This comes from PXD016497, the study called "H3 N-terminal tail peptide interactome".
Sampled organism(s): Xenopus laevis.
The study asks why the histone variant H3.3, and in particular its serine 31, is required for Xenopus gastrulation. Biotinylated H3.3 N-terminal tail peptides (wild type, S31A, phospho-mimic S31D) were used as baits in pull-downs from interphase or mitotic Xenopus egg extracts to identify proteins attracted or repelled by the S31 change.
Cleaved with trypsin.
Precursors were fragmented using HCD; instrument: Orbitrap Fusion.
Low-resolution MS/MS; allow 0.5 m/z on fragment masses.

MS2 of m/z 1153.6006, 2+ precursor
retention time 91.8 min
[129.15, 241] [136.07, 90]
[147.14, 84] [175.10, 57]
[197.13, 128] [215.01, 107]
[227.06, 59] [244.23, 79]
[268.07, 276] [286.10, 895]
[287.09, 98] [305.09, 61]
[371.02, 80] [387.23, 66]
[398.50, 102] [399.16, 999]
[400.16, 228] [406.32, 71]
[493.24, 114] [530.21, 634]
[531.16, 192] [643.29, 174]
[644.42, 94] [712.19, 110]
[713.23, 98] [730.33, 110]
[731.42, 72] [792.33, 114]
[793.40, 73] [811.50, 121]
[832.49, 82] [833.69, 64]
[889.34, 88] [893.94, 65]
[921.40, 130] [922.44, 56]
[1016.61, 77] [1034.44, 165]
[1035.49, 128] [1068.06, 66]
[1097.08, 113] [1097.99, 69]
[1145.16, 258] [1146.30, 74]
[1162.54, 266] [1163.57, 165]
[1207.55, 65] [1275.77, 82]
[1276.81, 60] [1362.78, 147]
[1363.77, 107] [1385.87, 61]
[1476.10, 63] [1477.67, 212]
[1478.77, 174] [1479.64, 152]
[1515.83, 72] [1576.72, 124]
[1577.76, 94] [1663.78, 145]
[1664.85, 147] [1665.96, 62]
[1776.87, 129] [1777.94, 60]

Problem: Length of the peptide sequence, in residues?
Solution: The peptide has 22 residues.

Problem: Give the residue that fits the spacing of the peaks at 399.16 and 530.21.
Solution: The difference is 131.05, which corresponds to methionine (M), residue mass 131.04.

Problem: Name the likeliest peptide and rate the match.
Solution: [+42.0106]-ATAIMLSVDSIKLENGQSTSAK
Assignment confidence: firm, 99%

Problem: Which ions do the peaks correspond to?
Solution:
b4	399.16
b3	286.10
b5	530.21
b3-H2O	268.07
y11	1162.54
b4 isotope	400.16
y14	1477.67
b5 isotope	531.16
y14 isotope	1478.77
b6	643.29
y11 isotope	1163.57
y10	1034.44
y16 isotope	1664.85
y13	1362.78
y16	1663.78
y9	921.40
y17	1776.87
b2-H2O	197.13
y10 isotope	1035.49
y15	1576.72
b8-H2O	811.50
y5	493.24
y8	792.33
y21^2	1097.08
b7-H2O	712.19
b7	730.33
y13 isotope	1363.77
b2	215.01
y15 isotope	1577.76
b6 isotope	644.42
y1	147.14
y12	1275.77
y16^2	832.49
y8 isotope	793.40
y4	406.32
b13	1385.87
y3	305.09
y12 isotope	1276.81
y17 isotope	1777.94
y9 isotope	922.44

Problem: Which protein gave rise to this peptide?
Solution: Poly(U)-binding-splicing factor PUF60 isoform X1 (puf60.L, A0A8J0VKP7), residues 2 to 23.

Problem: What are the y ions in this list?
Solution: y1, y3, y4, y5, y8, y9, y10, y11, y12, y13, y14, y15, y16, y17 and y21.

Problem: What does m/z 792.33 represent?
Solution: The peak at m/z 792.33 belongs to y8, i.e. the last 8 residues (NGQSTSAK), charge 1+.

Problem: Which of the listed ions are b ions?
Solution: b2, b3, b4, b5, b6, b7 and b13.